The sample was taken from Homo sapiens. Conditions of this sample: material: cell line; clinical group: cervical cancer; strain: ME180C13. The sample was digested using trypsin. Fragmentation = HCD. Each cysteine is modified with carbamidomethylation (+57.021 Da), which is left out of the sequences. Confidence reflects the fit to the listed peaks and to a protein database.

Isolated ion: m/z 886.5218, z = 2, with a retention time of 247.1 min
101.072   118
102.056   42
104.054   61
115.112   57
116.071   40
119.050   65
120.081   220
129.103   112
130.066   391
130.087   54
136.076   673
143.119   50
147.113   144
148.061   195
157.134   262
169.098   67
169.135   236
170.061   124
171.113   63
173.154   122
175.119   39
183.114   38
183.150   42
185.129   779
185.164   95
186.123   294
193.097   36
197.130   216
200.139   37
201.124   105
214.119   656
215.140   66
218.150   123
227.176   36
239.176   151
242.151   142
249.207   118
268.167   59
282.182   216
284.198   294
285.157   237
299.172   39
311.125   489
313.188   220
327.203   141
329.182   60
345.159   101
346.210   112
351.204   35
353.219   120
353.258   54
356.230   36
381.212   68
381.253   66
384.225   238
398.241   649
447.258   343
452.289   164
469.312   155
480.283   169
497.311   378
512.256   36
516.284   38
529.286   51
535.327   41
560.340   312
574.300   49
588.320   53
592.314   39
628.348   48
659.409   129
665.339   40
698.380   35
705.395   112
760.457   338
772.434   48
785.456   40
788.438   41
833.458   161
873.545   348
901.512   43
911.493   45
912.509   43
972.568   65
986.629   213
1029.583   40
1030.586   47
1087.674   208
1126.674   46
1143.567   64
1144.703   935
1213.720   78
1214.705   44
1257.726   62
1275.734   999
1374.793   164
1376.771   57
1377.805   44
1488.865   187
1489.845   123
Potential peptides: {"LAVNVMGTLLTVLTQAK": "99%"}
Chemical formula: C79H142N20O23S | Calculated monoisotopic mass: 1771.0277 Da | Cleavages seen: 15 of 16 | From protein: Integrator complex subunit 2 (INTS2, Q9H0H0) | Protein's organism: Homo sapiens | Precursor neutral mass: 1771.029 Da | Order not shown by the fragments: L1-A2
Peak labels: Q immonium = 101.072 | M immonium = 104.054 | y1-H2O = 129.103 | y1-NH3 = 130.087 | int AV-CO = 143.119 | y1 = 147.113 | a2 = 157.134 | int AV = 171.113 | b2 = 185.129 | int VN-CO = 186.123 | int TL-H2O = 197.130 | y2-H2O = 200.139 | y2-NH3 = 201.124 | int VN = 214.119 | int TL = 215.140 | y2 = 218.150 | int LL = 227.176 | b3 = 284.198 | int AVN = 285.157 | int VNV = 313.188 | y3-NH3 = 329.182 | int NVM = 345.159 | y3 = 346.210 | b4-NH3 = 381.212 | int AVNV = 384.225 | b4 = 398.241 | y4 = 447.258 | a5 = 469.312 | b5-NH3 = 480.283 | b5 = 497.311 | y5 = 560.340 | b6 = 628.348 | y6 = 659.409 | y7 = 760.457 | y15-H2O^2 = 785.456 | y8 = 873.545 | y9 = 986.629 | y10 = 1087.674 | y11-H2O = 1126.674 | y11 = 1144.703 | y12-H2O = 1257.726 | y12 = 1275.734 | y13 = 1374.793 | y14 = 1488.865